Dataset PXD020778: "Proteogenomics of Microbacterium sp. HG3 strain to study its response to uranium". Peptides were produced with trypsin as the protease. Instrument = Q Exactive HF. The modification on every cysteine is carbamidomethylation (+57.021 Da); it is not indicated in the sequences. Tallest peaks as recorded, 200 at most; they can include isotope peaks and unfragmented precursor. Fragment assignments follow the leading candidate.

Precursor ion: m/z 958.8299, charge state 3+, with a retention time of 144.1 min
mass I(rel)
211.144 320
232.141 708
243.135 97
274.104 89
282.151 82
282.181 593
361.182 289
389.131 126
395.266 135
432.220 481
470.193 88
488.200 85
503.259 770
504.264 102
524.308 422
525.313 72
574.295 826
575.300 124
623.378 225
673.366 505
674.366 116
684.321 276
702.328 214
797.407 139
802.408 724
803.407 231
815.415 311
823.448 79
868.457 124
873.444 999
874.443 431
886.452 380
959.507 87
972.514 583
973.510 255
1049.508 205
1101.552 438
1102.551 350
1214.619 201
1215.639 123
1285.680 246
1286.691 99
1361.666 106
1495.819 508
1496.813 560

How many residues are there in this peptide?
The peptide has 29 residues.

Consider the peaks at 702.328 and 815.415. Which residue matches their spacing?
A difference of 113.087 is observed; it matches leucine or isoleucine (L/I), residue mass 113.084.

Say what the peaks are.
y2 at 232.141, y3 at 361.182, y4 at 432.220, y5 at 503.259, y6 at 574.295, y7 at 673.366, y8 at 802.408, y9 at 873.444, y10 at 972.514, y11 at 1101.552, y13 at 1285.680, y15 at 1495.819, b3 at 274.104, b4 at 389.131, b5 at 488.200, b7 at 702.328, b8 at 815.415, b9 at 886.452, b10 at 1049.508, b5-H2O at 470.193, b7-H2O at 684.321, b8-H2O at 797.407, b14-H2O at 1361.666, PL internal at 211.144, LE internal at 243.135, PLA internal at 282.181, PLAL internal at 395.266, PLALE internal at 524.308, PLALEV internal at 623.378, y5 13C at 504.264, PLALE internal 13C at 525.313, y6 13C at 575.300, y7 13C at 674.366, y8 13C at 803.407, y9 13C at 874.443, y10 13C at 973.510, y11 13C at 1102.551, y13 13C at 1286.691, y15 13C at 1496.813

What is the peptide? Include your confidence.
DGTDVTLLAYGSSVPLALEVAEVAAAEGR (0.99)

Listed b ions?
b3, b4, b5, b7, b8, b9 and b10.

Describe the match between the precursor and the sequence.
The theoretical value, m/z 958.8292, yields a relative error of +0.7 ppm.